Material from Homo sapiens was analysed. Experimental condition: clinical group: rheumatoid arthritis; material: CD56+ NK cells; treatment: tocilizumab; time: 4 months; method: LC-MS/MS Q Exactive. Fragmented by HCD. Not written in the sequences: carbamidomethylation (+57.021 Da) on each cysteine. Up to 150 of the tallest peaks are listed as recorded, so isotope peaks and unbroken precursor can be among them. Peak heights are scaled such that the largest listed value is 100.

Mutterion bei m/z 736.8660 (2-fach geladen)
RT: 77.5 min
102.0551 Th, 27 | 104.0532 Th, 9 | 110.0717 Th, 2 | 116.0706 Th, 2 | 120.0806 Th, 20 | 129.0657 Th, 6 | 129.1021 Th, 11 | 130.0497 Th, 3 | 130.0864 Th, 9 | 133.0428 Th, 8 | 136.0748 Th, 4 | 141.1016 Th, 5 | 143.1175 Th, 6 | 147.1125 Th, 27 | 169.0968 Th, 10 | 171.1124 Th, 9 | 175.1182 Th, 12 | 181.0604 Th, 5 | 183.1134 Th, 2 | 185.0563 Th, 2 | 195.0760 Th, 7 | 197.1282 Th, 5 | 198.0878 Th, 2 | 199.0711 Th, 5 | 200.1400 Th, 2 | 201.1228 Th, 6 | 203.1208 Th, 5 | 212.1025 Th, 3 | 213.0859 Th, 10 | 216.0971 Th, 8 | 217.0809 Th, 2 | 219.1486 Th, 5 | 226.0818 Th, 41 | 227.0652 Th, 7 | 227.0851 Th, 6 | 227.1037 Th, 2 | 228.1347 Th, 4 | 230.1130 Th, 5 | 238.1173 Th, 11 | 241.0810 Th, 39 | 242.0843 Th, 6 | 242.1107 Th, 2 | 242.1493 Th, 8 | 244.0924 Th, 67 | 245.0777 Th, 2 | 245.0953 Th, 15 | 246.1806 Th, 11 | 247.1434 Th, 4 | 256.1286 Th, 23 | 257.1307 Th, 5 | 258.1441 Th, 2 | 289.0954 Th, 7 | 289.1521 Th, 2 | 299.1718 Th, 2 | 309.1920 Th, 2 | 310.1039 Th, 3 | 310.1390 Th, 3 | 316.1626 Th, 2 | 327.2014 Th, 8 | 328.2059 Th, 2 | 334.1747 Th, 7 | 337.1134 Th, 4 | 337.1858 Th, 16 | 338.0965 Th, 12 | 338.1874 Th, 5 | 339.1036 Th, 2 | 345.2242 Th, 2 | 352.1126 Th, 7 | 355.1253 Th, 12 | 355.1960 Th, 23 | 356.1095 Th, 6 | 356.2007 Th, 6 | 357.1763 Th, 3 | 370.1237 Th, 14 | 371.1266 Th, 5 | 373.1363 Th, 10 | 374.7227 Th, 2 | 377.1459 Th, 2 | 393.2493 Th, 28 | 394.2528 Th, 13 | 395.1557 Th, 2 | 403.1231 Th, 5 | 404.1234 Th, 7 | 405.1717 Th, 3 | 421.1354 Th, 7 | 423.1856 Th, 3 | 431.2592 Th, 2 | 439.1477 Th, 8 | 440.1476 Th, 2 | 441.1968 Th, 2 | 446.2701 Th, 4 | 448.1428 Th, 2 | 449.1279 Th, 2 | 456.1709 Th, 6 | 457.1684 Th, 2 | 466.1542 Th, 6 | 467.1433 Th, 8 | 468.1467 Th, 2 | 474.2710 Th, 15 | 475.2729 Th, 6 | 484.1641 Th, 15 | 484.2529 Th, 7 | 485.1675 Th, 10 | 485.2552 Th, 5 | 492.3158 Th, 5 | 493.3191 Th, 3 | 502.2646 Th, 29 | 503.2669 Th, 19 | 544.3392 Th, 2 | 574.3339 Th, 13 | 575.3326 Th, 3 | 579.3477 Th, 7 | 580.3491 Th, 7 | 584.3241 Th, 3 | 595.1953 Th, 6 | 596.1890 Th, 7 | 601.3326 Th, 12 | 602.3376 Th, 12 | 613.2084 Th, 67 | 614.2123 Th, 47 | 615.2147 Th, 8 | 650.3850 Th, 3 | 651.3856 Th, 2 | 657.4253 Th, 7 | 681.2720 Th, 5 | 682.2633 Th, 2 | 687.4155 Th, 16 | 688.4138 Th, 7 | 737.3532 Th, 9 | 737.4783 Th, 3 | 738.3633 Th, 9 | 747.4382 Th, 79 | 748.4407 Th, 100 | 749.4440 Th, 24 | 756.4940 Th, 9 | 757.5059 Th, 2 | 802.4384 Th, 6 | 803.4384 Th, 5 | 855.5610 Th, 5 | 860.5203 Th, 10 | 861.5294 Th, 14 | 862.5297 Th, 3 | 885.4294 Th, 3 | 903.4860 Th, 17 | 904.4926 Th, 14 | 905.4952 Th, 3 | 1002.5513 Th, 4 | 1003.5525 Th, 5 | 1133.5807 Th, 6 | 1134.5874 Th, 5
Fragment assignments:
* 747.4382 = y7
* 613.2084 = b5
* 614.2123 = b5 isotope
* 241.0810 = b2
* 502.2646 = internal-PASVF
* 393.2493 = y3
* 102.0551 = imm(E)
* 147.1125 = y1
* 355.1960 = internal-PASV
* 256.1286 = internal-PAS
* 120.0806 = imm(F)
* 503.2669 = internal-PASVF isotope
* 484.1641 = b4
* 370.1237 = b3
* 394.2528 = y3 isotope
* 355.1253 = internal-EEN-H2O
* 601.3326 = internal-PASVFV
* 129.1021 = y1-H2O
* 246.1806 = y2
* 238.1173 = internal-PAS-H2O
* 213.0859 = a2
* 860.5203 = y8
* 373.1363 = internal-EEN
* 130.0864 = y1-NH3
* 615.2147 = b5 2nd isotope
* 467.1433 = b4-NH3
* 352.1126 = b3-H2O
* 579.3477 = y5
* 334.1747 = internal-SVF
* 356.2007 = internal-PASV isotope
* 242.0843 = b2 isotope
* 595.1953 = b5-H2O
* 466.1542 = b4-H2O
* 456.1709 = a4
* 257.1307 = internal-PAS isotope
* 371.1266 = b3 isotope
* 492.3158 = y4
* 357.1763 = internal-NEI
* 493.3191 = y4 isotope
* 650.3850 = y6
* 316.1626 = internal-SVF-H2O
* 258.1441 = internal-ASV
* 468.1467 = b4-NH3 isotope
Call: [-17.0265]-QEENEIPASVFVK
Confidence: secure, 99%
Mods: cyclisation to pyroglutamate on the N-terminus
Elemental formula: C66H101N15O23
Monoisotopic mass: 1471.7195 Da
Share of listed intensity explained: 45%
Cleavages seen: 11 of 12
From protein: Caveolae-associated protein 2 (CAVIN2, O95810)
Position in protein: 161-173
Protein's organism: Homo sapiens
Residues the ladder does not order: Q1-E2